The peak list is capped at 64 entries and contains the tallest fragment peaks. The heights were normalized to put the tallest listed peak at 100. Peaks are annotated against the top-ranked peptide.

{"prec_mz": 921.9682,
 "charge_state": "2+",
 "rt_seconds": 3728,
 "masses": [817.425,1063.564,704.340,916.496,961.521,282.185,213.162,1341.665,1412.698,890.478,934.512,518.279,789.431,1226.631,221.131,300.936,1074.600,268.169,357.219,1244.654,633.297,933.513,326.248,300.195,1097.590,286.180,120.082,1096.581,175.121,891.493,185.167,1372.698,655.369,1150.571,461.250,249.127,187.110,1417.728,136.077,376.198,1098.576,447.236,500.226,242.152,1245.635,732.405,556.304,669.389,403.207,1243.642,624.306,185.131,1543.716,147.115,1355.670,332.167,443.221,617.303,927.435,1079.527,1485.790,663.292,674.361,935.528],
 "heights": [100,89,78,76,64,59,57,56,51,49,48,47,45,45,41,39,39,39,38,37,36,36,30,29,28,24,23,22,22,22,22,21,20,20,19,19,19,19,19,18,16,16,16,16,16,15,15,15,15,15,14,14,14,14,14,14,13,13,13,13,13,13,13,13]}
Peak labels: 120.082 [imm. F] | 136.077 [imm. Y] | 175.121 [y1] | 185.131 [int IA] | 185.167 [int VI-CO] | 187.110 [b2] | 213.162 [int VI] | 282.185 [b3-H2O] | 300.195 [b3] | 332.167 [int SLM] | 376.198 [y3] | 403.207 [int SLMA] | 447.236 [y4] | 518.279 [y5] | 617.303 [b6] | 633.297 [y6] | 704.340 [y7] | 817.425 [y8] | 916.496 [y9] | 927.435 [b8] | 1063.564 [y10] | 1226.631 [y11] | 1341.665 [y12] | 1412.698 [y13]
Hits: {"VSLMADYFVIADAASNR": "99%"}
Modified residues: none
Monoisotopic mass: 1841.8982 Da
Precursor error: +12.8 ppm
Explained intensity: 49%
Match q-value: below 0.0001
Neutral mass: 1841.922 Da
Order taken from the database: V1-S2, S15-N16

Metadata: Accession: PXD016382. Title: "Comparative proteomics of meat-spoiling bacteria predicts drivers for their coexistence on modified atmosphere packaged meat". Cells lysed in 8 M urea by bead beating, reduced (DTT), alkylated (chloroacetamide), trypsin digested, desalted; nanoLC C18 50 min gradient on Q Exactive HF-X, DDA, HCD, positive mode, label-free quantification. Recorded for this sample: material: bacterial cells; medium: meat simulation medium; time: exponential growth phase. Protein digestion was performed with trypsin. For these measurements the instrument was Q Exactive HF-X and fragmentation was done by HCD.